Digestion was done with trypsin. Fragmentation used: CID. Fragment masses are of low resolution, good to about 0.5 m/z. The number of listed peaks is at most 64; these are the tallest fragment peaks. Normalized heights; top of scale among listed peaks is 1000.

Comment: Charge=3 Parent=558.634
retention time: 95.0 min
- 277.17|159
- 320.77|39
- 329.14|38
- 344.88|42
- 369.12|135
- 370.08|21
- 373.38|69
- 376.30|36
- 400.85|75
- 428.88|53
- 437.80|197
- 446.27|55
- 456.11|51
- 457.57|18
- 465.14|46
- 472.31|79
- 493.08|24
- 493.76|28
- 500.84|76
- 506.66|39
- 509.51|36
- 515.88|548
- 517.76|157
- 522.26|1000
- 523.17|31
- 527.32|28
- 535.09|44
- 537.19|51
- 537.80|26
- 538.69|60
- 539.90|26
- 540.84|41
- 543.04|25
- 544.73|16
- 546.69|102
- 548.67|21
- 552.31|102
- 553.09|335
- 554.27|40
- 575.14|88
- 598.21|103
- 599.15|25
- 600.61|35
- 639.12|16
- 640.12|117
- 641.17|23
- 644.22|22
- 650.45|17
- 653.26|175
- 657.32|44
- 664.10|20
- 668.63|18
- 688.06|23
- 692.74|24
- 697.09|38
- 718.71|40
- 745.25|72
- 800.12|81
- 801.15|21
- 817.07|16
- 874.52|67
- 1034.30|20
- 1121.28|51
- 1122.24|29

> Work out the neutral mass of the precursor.
Applying (m/z − 1.00728) × 3 yields 1672.880 Da.

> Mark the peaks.
369.12 -> y3 +PPR, 553.09 -> y5 +PS, 277.17 -> y5++, 640.12 -> y6 +S, 800.12 -> y7 +C(cam), 465.14 -> y8++ +E, 538.69 -> y9++ +F, 527.32 -> b3 +(tmt)-AIL, 598.21 -> b4 +A, 745.25 -> b5 +F, 874.52 -> b6 +E, 437.80 -> b6++, 1034.30 -> b7 +C(cam), 517.76 -> b7++, 1121.28 -> b8 +S, 653.26 -> b10++ +PS, 535.09 -> y5-H2O, 552.31 -> b8-H2O++, 370.08 -> y3 13C, 554.27 -> y5 13C, 599.15 -> b4 13C, 641.17 -> y6 13C, 801.15 -> y7 13C, 1122.24 -> b8 13C

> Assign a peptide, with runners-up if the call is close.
{"(tmt)-AILAFEC(cam)SPSPPR": "secure"}

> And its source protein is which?
XK-related protein 4 (Xkr4, Q5GH67), residues 616 to 628.

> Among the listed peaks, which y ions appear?
y3, y5, y6, y7, y8 and y9.

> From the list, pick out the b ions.
b3, b4, b5, b6, b7, b8 and b10.

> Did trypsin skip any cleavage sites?
The peptide contains none.